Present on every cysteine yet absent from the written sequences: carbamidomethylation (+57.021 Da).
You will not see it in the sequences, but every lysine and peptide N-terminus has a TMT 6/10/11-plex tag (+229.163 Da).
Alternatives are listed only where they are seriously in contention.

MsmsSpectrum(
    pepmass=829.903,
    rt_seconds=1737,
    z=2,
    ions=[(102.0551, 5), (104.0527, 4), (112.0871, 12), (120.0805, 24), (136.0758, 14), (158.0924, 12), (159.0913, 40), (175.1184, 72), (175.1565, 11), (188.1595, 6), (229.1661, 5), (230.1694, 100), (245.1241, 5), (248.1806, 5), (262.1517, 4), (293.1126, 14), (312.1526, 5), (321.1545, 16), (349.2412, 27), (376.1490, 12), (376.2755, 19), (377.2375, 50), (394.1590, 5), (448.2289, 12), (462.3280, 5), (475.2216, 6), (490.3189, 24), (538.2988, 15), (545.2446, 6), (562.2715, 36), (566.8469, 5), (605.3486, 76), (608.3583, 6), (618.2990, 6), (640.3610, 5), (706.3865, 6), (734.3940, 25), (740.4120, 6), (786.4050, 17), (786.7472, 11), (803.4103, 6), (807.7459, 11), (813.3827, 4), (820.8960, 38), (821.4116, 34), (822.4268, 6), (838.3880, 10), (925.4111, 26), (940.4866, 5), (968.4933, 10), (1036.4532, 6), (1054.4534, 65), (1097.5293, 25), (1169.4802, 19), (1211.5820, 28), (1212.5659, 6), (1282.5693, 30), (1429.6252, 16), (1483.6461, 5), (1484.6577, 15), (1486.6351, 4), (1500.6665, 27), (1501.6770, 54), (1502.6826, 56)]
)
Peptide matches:
1. FLDESFENWSR (0.99)
Modified residues: only the fixed ones
Share of listed intensity explained: 67%
Backbone bonds with an ion: 10 of 10
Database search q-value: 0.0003
Observed mass: 1657.791 Da
Identified fragments:
  102.06 imm E
  112.09 imm R-NH3
  120.08 imm F
  158.09 y1-NH3
  159.09 imm W
  175.12 y1
  230.17 cleaved tag
  245.12 y2-NH3
  262.15 y2
  349.24 a1
  377.24 b1
  448.23 y3
  462.33 a2
  490.32 b2
  545.24 y4-NH3
  562.27 y4
  605.35 b3
  734.39 b4
  803.41 b5-H2O
  820.90 parent-H2O^2
  821.41 b5
  838.39 y6
  925.41 y7
  968.49 b6
  1036.45 y8-H2O
  1054.45 y8
  1097.53 b7
  1169.48 y9
  1211.58 b8
  1282.57 y10

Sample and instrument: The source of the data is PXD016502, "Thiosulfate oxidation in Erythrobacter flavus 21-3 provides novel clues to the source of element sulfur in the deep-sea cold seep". Source species: Qipengyuania flava. The sample: strain: 21-3; genome: CP032228; material: cells; genotype: wild type; medium: 2216E marine broth in artificial seawater. The digestion used trypsin. Instrument: Q Exactive Plus (fragmentation by HCD).